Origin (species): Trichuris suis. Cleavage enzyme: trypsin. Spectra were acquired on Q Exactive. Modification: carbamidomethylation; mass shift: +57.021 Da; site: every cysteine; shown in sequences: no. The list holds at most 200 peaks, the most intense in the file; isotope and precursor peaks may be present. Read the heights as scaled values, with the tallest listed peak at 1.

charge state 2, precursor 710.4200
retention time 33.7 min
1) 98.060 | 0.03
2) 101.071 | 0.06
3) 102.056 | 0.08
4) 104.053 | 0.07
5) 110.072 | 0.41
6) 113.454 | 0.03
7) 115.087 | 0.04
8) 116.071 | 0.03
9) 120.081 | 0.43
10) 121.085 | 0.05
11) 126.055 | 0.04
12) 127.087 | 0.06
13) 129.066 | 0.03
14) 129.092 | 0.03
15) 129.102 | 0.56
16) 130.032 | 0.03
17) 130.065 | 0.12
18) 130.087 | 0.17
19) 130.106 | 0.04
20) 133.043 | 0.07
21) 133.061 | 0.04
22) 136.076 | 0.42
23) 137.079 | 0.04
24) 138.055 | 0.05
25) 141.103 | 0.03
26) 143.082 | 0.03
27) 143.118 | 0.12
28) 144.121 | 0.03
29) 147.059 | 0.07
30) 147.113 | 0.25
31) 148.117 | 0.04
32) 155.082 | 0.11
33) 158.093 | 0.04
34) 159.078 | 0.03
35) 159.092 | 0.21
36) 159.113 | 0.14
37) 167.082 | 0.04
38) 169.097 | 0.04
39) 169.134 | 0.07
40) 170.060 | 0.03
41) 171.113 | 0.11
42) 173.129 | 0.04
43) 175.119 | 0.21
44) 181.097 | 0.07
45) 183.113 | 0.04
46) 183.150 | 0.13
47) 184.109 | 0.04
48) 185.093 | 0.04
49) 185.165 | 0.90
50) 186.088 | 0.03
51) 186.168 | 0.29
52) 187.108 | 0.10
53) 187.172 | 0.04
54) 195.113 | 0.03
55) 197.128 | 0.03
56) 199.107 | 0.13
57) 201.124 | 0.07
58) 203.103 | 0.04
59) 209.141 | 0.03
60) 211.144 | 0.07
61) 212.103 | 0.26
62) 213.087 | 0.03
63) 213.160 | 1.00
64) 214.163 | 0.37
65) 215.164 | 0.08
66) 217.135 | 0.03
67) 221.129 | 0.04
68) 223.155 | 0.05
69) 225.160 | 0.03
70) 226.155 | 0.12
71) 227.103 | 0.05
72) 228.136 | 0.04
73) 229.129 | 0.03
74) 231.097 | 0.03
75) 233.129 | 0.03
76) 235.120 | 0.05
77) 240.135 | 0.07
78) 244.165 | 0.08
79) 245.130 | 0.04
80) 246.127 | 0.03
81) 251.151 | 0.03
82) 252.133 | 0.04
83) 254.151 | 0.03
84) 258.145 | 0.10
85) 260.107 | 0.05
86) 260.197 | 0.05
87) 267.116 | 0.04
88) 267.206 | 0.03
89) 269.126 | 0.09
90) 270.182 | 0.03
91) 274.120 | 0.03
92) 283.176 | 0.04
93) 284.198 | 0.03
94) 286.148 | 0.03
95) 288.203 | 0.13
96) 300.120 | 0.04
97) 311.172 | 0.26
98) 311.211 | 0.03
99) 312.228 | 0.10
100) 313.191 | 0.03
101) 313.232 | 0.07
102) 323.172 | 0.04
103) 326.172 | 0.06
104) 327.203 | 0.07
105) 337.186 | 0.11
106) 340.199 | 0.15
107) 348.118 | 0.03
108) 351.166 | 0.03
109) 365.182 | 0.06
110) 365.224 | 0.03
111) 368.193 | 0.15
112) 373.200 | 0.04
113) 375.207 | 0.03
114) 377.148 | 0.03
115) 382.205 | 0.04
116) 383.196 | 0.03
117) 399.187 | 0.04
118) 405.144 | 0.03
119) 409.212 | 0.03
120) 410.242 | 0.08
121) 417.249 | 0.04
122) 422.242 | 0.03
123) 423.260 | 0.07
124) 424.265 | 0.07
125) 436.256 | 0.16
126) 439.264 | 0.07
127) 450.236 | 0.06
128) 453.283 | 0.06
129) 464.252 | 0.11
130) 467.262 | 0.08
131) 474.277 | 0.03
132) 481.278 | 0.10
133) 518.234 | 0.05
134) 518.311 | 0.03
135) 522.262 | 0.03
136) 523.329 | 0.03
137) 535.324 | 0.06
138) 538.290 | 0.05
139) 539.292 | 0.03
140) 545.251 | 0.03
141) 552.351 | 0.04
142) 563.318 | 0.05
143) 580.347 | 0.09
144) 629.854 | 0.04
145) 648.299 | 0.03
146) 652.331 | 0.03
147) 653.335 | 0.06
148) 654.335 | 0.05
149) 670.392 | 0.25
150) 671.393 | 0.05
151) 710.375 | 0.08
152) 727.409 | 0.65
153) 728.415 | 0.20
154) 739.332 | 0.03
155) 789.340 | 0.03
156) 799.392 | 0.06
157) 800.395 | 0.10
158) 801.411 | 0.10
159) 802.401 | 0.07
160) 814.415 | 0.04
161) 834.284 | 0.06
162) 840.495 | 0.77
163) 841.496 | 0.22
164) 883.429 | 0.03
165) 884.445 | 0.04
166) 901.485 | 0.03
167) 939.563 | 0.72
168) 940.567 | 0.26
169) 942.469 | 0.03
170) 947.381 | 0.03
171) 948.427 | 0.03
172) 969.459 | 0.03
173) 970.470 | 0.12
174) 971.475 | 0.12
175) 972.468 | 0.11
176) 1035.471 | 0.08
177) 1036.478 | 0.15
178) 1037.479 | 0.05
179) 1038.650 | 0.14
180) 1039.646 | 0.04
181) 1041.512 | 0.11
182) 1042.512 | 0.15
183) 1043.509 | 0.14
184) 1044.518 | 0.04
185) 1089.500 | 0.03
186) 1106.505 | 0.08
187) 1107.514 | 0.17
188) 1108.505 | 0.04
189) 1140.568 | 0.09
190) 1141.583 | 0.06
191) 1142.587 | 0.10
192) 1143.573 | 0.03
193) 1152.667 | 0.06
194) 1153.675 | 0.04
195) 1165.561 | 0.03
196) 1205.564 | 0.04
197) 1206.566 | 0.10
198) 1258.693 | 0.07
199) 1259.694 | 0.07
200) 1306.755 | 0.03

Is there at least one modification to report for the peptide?
No, there is none to report.

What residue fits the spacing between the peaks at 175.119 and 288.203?
Gap 113.084: leucine or isoleucine (L/I), residue mass 113.084.

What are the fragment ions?
y8: 840.495
y9: 939.563
y7: 727.409
internal GPG: 212.103
y9 iso1: 940.567
internal PNV: 311.172
y6: 670.392
y8 iso1: 841.496
y1: 175.119
y7 iso1: 728.415
internal GPNV: 368.193
y2: 288.203
a2: 143.118
b5-NH3: 464.252
b2: 171.113
internal VVI: 312.228
b5: 481.278
internal GPN: 269.126
b6: 580.347
Imm-E: 102.056
internal PNVV: 410.242
b4-NH3: 365.182
a5: 453.283
y11: 1152.667
b6-NH3: 563.318
y6 iso1: 671.393
a6: 552.351
b4: 382.205
y1-NH3: 158.093
y11 iso1: 1153.675
y3: 417.249
internal PGV: 254.151
a2 iso1: 144.121
internal VIG: 270.182
internal PGVE: 383.196
y13: 1306.755

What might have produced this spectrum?
IGPNVVIGPGVEIR (secure)

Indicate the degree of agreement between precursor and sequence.
m/z (calc) = 710.4196; error = +0.6 ppm.